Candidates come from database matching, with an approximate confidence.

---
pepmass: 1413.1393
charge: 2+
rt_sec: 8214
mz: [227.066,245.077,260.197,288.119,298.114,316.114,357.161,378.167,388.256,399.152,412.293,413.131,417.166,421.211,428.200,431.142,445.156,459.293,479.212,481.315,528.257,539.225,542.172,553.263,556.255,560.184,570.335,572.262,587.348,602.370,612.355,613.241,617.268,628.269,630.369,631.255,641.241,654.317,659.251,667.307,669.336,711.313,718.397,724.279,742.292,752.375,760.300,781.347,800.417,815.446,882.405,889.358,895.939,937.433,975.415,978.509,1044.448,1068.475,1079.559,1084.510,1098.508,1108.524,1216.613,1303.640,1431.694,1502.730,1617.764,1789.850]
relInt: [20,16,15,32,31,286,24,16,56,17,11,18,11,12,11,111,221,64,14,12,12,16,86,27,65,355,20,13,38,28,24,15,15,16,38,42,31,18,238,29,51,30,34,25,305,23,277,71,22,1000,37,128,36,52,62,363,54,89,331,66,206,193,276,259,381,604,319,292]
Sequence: [Acetyl]-SDAEDVTFETADAGASHTYPMQAGAIK [99%]
Theoretical neutral mass: 2824.2498 Da
Precursor mass error: +5.1 ppm
Explained intensity: 82%
Protein match: Eukaryotic translation initiation factor 5A (BN1205_000540, A0A0F7V824)
Position in protein: 2-28
Protein's organism: Toxoplasma gondii
Precursor neutral mass: 2824.264 Da
Residues the ladder does not order: S1-D2, F8-E9, T10-A11, G14-A15, G24-A25, I26-K27
Fragment annotation:
m/z 227.066: b2-H2O
m/z 245.077: b2
m/z 260.197: y2
m/z 288.119: a3
m/z 316.114: b3
m/z 357.161: internal PMQ
m/z 378.167: internal TFE
m/z 388.256: y4
m/z 428.200: internal PMQA
m/z 431.142: internal DAED
m/z 445.156: b4
m/z 459.293: y5
m/z 479.212: internal TFET
m/z 542.172: b5-H2O
m/z 556.255: internal PMQAGA
m/z 560.184: b5
m/z 587.348: y6
m/z 631.255: a6
m/z 641.241: b6-H2O
m/z 659.251: b6
m/z 718.397: y7
m/z 742.292: b7-H2O
m/z 760.300: b7
m/z 815.446: y8
m/z 889.358: b8-H2O
m/z 978.509: y9
m/z 1079.559: y10
m/z 1216.613: y11
m/z 1303.640: y12
m/z 1431.694: y14
m/z 1502.730: y15
m/z 1617.764: y16
m/z 1789.850: y18

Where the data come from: The study's record names Homo sapiens and Toxoplasma gondii RH. Proteins were cut into peptides with trypsin. Spectrometer: Q Exactive HF.